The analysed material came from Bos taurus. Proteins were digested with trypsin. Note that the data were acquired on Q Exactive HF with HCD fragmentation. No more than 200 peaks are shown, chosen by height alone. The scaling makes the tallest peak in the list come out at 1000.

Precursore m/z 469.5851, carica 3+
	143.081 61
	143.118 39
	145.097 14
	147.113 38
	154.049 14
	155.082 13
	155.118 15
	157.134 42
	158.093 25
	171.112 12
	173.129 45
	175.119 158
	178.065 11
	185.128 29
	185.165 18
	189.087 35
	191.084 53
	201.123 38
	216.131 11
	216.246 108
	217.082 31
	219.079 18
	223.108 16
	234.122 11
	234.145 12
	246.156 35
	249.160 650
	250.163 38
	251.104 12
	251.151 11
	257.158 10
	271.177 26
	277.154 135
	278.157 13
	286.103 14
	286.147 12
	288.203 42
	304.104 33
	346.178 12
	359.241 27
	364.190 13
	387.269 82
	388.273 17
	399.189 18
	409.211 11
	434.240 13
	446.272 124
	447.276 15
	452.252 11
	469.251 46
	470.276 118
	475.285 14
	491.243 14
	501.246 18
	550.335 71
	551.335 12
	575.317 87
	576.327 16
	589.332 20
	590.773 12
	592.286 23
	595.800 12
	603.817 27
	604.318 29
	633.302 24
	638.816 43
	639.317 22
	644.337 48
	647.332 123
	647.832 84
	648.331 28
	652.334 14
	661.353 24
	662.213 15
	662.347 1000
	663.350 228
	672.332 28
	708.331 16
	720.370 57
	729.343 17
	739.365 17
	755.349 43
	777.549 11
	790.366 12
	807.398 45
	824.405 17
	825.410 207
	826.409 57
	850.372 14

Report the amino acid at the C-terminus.
Arginine, written R.

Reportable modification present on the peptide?
Modifications to report: none.

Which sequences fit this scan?
* LSERENQYVLR (prob. 0.99)

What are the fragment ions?
y1-NH3	158.093
a2	173.129
y1	175.119
b2	201.123
y2-NH3	271.177
y2	288.203
y3	387.269
y3+i	388.273
y4	550.335
y4+i	551.335
y9²⁺	603.817
y9²⁺+i	604.318
y10-NH3²⁺	638.816
y10-NH3²⁺+i	639.317
y10²⁺	647.332
y10²⁺+i	647.832
y10²⁺+2i	648.331